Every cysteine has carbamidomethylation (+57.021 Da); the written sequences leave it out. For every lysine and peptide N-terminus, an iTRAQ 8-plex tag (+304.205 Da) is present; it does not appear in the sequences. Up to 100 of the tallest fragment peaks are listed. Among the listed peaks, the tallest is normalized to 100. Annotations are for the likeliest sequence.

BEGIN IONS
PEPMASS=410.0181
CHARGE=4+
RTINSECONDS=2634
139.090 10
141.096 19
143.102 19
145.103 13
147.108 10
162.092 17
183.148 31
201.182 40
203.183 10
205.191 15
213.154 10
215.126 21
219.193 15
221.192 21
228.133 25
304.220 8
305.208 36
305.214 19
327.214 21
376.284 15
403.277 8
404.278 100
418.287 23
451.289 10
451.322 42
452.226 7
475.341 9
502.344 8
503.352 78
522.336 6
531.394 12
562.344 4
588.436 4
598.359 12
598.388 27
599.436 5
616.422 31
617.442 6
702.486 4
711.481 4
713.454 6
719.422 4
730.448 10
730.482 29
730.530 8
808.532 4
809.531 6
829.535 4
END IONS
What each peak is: 451.32 -> y1 +K | 598.39 -> y2 +F | 711.48 -> y3 +I | 808.53 -> y4 +P | 404.28 -> b1 +V | 503.35 -> b2 +V | 616.42 -> b3 +I | 730.48 -> b4 +N | 829.54 -> b5 +V | 713.45 -> b4-NH3 | 376.28 -> a1 | 588.44 -> a3 | 702.49 -> a4 | 228.13 -> int IN | 305.21 -> whole tag
Sequences that fit: {"VVINVPIFK": "99%"}
Theoretical neutral mass: 1636.0537 Da
Precursor mass error: -6.4 ppm
Explained intensity: 46%
Bond coverage: 8 of 8
From protein: Glutamate--cysteine ligase (GCLC, A0ABI7ZAQ6)
Residues: 207-215
Taxon: Felis catus
Observed mass: 1636.043 Da

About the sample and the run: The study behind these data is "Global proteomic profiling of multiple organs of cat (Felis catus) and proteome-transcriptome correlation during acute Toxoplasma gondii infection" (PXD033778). Derived from Felis catus. Experimental condition: time: 7 days post-infection. Digestion of the proteins employed trypsin. Spectrometer: TripleTOF 5600.